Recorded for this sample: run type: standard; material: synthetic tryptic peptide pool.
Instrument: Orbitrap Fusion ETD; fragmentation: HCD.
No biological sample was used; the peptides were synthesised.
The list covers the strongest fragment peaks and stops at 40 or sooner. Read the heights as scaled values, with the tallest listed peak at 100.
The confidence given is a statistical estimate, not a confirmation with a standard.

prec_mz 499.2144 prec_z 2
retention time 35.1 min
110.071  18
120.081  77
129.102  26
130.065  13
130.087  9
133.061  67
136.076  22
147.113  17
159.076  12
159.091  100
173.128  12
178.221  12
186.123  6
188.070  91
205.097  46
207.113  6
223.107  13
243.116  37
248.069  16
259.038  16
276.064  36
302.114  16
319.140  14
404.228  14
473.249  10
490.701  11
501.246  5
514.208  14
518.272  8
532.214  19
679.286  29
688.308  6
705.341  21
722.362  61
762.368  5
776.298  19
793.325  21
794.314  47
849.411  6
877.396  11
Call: DC[+57.0215]GKAFNW
Probability correct: 99%
Next best: none in contention
Elemental formula: C44H60N12O13S; Monoisotopic mass: 996.4124 Da; Precursor error: +1.9 ppm; Matched intensity: 52%; Backbone bonds with an ion: 4 of 7; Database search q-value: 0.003; Measured neutral mass: 996.414 Da; Residues the ladder does not order: D1-C2, G3-A5
Matched peaks: 205.097 (y1 +W), 319.140 (y2 +N), 722.362 (y6), 276.064 (b2 +DC[+57.0215]), 532.214 (b5 +GKA), 679.286 (b6 +F), 793.325 (b7 +N), 302.114 (y2-17), 705.341 (y6-17), 514.208 (b5-18), 776.298 (b7-17), 248.069 (a2), 490.701 (precursor-17^2), 186.123 (int. GK), 404.228 (int. GKAF), 120.081 (imm F), 159.091 (imm W)